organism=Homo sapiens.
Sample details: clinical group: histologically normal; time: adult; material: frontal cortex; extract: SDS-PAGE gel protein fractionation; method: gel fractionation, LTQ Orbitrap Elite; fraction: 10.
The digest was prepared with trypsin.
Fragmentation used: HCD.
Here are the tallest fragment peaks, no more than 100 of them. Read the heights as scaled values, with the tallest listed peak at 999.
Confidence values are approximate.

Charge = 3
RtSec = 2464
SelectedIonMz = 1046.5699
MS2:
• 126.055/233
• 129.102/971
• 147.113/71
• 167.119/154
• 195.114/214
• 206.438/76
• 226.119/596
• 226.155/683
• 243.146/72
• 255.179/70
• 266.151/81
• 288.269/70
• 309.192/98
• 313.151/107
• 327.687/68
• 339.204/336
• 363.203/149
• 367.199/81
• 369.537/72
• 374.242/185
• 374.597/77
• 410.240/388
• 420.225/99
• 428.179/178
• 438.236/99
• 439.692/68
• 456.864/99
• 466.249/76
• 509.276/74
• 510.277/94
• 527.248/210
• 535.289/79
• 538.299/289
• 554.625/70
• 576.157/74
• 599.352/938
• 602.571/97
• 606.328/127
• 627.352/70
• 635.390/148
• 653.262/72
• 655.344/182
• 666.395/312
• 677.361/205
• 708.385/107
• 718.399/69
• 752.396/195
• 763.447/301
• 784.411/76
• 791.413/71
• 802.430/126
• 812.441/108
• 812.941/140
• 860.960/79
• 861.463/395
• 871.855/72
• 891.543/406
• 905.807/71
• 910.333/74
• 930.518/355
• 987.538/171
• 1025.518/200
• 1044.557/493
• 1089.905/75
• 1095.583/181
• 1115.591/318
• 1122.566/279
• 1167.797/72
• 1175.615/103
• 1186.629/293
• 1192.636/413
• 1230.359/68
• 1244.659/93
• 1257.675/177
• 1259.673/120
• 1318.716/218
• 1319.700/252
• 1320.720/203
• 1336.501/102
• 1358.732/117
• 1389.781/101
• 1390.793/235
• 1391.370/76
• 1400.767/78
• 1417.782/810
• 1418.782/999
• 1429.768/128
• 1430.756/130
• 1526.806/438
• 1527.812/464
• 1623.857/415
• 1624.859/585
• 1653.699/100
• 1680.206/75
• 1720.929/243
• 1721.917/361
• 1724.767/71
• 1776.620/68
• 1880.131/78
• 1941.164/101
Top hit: PKPQLAQKPSQDVPPPATAAAGGPPHPQLNK, 0.99
Formula: C140H225N41O41 | Theoretical neutral mass: 3136.6782 Da | Cleavages seen: 19 of 30 | Source protein: Synapsin-1 (SYN1, P17600) | Protein positions: 632-662 | Taxon: Homo sapiens | Observed mass: 3136.688 Da
Matched peaks: y1-H2O+ 129.10, y1+ 147.11, b2+ 226.16, y2-H2O+ 243.15, internal PPA 266.15, b6-H2O++ 309.19, internal PSQ 313.15, internal PQL 339.20, internal PPPA 363.20, internal PPAT 367.20, y3+ 374.24, internal PQLA 410.24, internal PSQD 428.18, internal PPATA 438.24, internal PPATAA 509.28, internal PSQDV 527.25, internal PPPATA 535.29, internal PQLAQ 538.30, y5+ 599.35, b6+ 635.39, internal PQLAQK 666.40, b7+ 763.45, y17++ 812.44, y17++ isotope 812.94, y18++ 860.96, b8+ 891.54, y8+ 930.52, y9+ 987.54, y10+ 1044.56, b23-H2O++ 1095.58, y11+ 1115.59, y12+ 1186.63, b25-H2O++ 1192.64, y13+ 1257.68, b12+ 1318.72, y14+ 1358.73, a13+ 1389.78, b13-NH3+ 1400.77, b13+ 1417.78, b13+ isotope 1418.78, y15+ 1429.77, b29-NH3++ 1430.76, y16+ 1526.81, y16+ isotope 1527.81, y17+ 1623.86, y17+ isotope 1624.86, y18+ 1720.93